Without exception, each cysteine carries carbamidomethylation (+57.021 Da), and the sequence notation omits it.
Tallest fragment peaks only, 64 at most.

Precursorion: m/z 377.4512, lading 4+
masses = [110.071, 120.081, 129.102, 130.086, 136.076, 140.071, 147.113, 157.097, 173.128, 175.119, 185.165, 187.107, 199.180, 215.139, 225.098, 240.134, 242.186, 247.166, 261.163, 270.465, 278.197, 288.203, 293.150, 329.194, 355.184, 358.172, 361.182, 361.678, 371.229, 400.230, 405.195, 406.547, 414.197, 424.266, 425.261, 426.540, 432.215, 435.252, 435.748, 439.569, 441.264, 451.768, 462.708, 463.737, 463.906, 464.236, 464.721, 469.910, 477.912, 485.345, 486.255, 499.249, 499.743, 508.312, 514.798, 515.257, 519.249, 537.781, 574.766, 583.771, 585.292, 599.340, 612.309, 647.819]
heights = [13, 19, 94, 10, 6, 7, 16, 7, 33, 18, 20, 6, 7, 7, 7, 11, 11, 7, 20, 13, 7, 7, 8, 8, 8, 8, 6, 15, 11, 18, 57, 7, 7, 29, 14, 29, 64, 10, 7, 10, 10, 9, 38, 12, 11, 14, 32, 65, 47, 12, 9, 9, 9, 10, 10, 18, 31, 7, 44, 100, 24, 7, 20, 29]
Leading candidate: VLKEIDSHCHLR 99%
Share of listed intensity explained: 48%
Bond coverage: 11 of 11
Precursor neutral mass: 1505.776 Da
Order not shown by the fragments: none
Matched peaks:
175.12 y1+
288.20 y2+
425.26 y3+
585.29 y4+
293.15 y4++
361.68 y5++
405.20 y6++
270.47 y6+++
462.71 y7++
519.25 y8++
583.77 y9++
647.82 y10++
432.22 y10+++
469.91 y11+++
574.77 y9-H2O++
185.17 a2+
225.10 internal SH
242.19 internal LK
371.23 internal LKE
486.26 internal KEID
110.07 H immonium

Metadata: Recorded for this sample: run type: standard. Fragmentation = HCD. Source: synthetic peptides.